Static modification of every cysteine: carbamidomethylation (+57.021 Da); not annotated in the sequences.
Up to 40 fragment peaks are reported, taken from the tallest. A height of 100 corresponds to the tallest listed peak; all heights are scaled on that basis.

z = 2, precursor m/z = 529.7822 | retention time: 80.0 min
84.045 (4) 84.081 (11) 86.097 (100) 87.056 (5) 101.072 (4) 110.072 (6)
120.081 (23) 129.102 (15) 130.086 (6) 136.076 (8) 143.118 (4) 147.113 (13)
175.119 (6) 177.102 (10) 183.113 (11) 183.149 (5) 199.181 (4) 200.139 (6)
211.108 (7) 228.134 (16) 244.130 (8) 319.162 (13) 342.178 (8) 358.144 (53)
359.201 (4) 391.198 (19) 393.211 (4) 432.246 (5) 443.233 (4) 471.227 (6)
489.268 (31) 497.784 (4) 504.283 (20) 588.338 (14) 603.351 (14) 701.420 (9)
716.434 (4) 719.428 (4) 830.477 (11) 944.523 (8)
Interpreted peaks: 147.11 y1 +K; 319.16 y3 +GD; 432.25 y4 +I; 489.27 y5 +G; 588.34 y6 +V; 701.42 y7 +L; 211.11 b2 +(pyro)-EV; 358.14 b3 +M(ox); 471.23 b4 +L; 129.10 y1-H2O; 130.09 y1-NH3; 244.13 y2-H2O; 84.05 a1; 183.11 a2; 443.23 a4; 497.78 prec-CH4SO 2+; 228.13 internal GIG; 84.08 imm. K-NH3; 86.10 imm. L/I
Candidate sequences:
- (pyro)-EVM(ox)LVGIGDK	75%

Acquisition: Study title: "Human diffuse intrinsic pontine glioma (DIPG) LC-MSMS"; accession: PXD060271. Taxon: Homo sapiens. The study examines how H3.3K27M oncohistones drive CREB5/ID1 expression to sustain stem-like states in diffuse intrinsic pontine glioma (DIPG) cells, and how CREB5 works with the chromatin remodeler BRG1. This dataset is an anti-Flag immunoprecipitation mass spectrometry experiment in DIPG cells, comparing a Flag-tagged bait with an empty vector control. Recorded for this sample: material: cells; extract: anti-Flag immunoprecipitation. The proteins had been digested by trypsin. Peptides were fragmented with HCD and the spectra were recorded on Q Exactive HF.